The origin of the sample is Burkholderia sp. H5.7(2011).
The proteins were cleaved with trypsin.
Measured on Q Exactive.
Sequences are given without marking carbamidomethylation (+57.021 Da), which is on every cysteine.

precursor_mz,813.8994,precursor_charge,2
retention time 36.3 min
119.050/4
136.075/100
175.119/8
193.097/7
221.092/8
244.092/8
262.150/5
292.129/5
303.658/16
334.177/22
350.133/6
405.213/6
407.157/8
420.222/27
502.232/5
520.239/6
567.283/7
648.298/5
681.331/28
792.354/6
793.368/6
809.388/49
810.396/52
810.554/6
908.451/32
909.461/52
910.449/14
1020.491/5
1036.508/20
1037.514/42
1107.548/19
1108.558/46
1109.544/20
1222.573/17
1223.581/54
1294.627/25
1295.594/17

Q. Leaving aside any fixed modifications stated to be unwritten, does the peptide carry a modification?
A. No reportable modification.

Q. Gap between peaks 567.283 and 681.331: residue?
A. The separation is 114.048, consistent with asparagine (N) at residue mass 114.043.

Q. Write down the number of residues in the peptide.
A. Peptide length = 15 residues.

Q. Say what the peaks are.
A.
y_1+	175.119
y_2+	262.150
y_4+	420.222
y_5+	567.283
y_6+	681.331
y_7+	809.388
y_8+	908.451
y_9+	1036.508
y_10+	1107.548
y_11+	1222.573
b_3+	334.177
b_4+	405.213
b_5+	520.239
y_7-NH3+	792.354
b_5-H2O+	502.232
internal-GY-CO	193.097
internal-GY	221.092
internal-GYA	292.129
internal-YAD	350.133
internal-GYAD	407.157
Y immonium	136.075

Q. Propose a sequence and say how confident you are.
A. LGYADAQVQNFGTSR
Match confidence: confident
Alternatives: none found

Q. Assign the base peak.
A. Peak at m/z 136.075, assigned Y immonium: the immonium ion of tyrosine.